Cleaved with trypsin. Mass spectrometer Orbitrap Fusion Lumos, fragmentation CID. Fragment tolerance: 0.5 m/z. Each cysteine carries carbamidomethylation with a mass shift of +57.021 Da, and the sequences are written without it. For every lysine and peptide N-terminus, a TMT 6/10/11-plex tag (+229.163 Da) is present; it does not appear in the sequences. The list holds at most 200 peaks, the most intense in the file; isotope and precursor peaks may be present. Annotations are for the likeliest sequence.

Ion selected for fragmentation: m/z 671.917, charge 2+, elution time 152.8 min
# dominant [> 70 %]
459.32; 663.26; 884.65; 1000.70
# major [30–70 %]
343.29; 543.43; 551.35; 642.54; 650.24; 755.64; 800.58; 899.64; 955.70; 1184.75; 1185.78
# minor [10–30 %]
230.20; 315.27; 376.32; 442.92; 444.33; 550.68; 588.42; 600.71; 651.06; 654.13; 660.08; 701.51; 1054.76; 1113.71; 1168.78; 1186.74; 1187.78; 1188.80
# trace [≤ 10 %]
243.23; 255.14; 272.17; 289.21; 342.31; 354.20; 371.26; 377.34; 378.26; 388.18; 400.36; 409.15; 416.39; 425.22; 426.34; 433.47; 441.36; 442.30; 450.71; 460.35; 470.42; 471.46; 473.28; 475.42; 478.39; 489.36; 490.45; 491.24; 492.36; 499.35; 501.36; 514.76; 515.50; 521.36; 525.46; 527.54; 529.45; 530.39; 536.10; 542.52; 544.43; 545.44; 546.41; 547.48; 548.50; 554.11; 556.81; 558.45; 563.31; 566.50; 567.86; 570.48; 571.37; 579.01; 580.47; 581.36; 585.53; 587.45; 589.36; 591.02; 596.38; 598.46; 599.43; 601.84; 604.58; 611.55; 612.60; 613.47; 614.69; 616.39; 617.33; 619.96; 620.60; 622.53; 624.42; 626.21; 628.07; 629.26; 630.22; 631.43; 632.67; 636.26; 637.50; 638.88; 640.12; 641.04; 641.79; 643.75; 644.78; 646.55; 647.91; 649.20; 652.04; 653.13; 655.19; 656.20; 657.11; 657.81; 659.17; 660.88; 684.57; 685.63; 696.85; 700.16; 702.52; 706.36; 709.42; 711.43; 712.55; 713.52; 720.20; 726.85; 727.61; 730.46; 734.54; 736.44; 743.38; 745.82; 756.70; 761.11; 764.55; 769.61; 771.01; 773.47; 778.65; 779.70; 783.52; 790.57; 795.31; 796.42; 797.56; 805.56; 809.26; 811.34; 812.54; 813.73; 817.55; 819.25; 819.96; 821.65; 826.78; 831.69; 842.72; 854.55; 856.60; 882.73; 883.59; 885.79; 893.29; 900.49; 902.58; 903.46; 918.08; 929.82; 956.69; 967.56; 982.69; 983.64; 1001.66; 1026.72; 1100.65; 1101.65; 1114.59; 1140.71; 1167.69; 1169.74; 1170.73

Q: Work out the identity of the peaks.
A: 289.21: y2 +NR, 459.32: y4 +AV, 588.42: y5 +E, 701.51: y6 +L, 800.58: y7 +V, 899.64: y8 +V, 1000.70: y9 +T, 343.29: b1 +L, 444.33: b2 +T, 543.43: b3 +V, 642.54: b4 +V, 755.64: b5 +L, 884.65: b6 +E, 955.70: b7 +A, 1054.76: b8 +V, 1168.78: b9 +N, 272.17: y2-17, 982.69: y9-18, 426.34: b2-18, 525.46: b3-18, 315.27: a1, 416.39: a2, 515.50: a3, 663.26: prec-18^2, 460.35: y4 13C, 544.43: b3 13C, 589.36: y5 13C, 702.52: y6 13C, 756.70: b5 13C, 885.79: b6 13C, 900.49: y8 13C, 956.69: b7 13C, 1001.66: y9 13C, 1169.74: b9 13C

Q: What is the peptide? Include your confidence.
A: LTVVLEAVNR
Assignment confidence: secure, 99%